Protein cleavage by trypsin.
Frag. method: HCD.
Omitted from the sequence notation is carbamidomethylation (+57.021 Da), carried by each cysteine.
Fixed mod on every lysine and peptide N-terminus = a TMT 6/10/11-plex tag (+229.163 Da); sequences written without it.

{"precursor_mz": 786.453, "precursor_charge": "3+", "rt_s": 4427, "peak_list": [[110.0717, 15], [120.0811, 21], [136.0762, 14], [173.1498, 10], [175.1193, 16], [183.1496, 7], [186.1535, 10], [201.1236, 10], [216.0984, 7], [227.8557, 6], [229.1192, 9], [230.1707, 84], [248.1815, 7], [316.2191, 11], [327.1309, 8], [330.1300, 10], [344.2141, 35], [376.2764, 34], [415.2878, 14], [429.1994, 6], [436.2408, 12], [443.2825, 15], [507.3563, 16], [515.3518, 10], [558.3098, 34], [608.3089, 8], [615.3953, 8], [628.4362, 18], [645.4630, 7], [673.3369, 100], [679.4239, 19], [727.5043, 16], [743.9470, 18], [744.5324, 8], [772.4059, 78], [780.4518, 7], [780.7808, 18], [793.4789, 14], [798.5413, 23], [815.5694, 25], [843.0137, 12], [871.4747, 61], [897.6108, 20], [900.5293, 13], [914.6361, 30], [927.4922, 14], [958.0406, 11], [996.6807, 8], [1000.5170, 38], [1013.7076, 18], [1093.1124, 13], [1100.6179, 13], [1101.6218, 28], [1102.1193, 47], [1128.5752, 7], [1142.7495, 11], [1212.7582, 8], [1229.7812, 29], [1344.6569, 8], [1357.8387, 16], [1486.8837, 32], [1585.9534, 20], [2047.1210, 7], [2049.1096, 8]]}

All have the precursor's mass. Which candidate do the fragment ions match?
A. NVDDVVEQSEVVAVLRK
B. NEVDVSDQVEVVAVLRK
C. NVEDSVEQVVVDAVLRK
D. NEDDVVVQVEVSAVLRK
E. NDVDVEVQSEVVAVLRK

A, NVDDVVEQSEVVAVLRK. Matched b and y ions by option: 28 for A, 10 for B, 7 for C, 11 for D and 23 for E.

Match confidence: confident, 99%
Assignments:
- 376.2764: y(1)
- 645.4630: y(3)
- 744.5324: y(4)
- 815.5694: y(5)
- 914.6361: y(6)
- 1013.7076: y(7)
- 507.3563: y(7)++
- 1142.7495: y(8)
- 1229.7812: y(9)
- 615.3953: y(9)++
- 1357.8387: y(10)
- 679.4239: y(10)++
- 1486.8837: y(11)
- 743.9470: y(11)++
- 1585.9534: y(12)
- 793.4789: y(12)++
- 843.0137: y(13)++
- 900.5293: y(14)++
- 958.0406: y(15)++
- 344.2141: b(1)
- 443.2825: b(2)
- 558.3098: b(3)
- 673.3369: b(4)
- 772.4059: b(5)
- 871.4747: b(6)
- 1000.5170: b(7)
- 1128.5752: b(8)
- 1344.6569: b(10)
- 515.3518: y(2)-NH3
- 628.4362: y(3)-NH3
- 727.5043: y(4)-NH3
- 798.5413: y(5)-NH3
- 897.6108: y(6)-NH3
- 996.6807: y(7)-NH3
- 1212.7582: y(9)-NH3
- 316.2191: a(1)
- 415.2878: a(2)
- 780.4518: p-H2O+++
- 780.7808: p-NH3+++
- 201.1236: int(VE-CO)
- 216.0984: int(QS)
- 229.1192: int(VE)
- 330.1300: int(VDD)
- 429.1994: int(VDDV)
- 230.1707: cleaved tag